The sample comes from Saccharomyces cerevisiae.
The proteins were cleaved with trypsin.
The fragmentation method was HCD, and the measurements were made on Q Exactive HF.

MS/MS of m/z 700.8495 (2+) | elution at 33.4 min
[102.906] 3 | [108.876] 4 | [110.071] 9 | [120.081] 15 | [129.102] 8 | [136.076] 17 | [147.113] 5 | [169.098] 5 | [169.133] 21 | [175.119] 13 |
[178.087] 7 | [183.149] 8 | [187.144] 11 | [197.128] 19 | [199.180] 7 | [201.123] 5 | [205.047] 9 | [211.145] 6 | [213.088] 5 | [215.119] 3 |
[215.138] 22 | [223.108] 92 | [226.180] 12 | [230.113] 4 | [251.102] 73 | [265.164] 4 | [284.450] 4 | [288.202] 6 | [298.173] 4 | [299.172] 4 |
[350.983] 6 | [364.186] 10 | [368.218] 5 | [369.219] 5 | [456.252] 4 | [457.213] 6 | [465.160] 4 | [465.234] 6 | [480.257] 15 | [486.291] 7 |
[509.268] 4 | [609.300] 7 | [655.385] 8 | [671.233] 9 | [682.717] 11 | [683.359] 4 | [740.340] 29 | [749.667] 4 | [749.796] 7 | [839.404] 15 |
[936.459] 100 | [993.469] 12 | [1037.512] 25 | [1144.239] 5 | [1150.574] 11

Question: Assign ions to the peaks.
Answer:
175.119: y1
480.257: y4
609.300: y5
740.340: y6
839.404: y7
936.459: y8
1037.512: y9
251.102: b2
364.186: b3
465.234: b4
223.108: a2
169.133: internal PV-CO
187.144: internal LT-CO
197.128: internal PV
215.138: internal LT
457.213: internal PVME
120.081: imm F
136.076: imm Y

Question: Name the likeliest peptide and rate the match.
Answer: SYLTPVMEFTGR
Estimated probability: 0.99
Could also be: -

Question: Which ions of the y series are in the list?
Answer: y1, y4, y5, y6, y7, y8 and y9.

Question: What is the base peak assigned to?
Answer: The signal at m/z 936.459 corresponds to y8, namely the last 8 residues (PVMEFTGR), charge 1+.

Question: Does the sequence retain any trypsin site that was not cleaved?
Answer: No missed cleavages.

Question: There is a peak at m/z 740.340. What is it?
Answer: At m/z 740.340 the ion is y6, which denotes the last 6 residues (MEFTGR), charge 1+.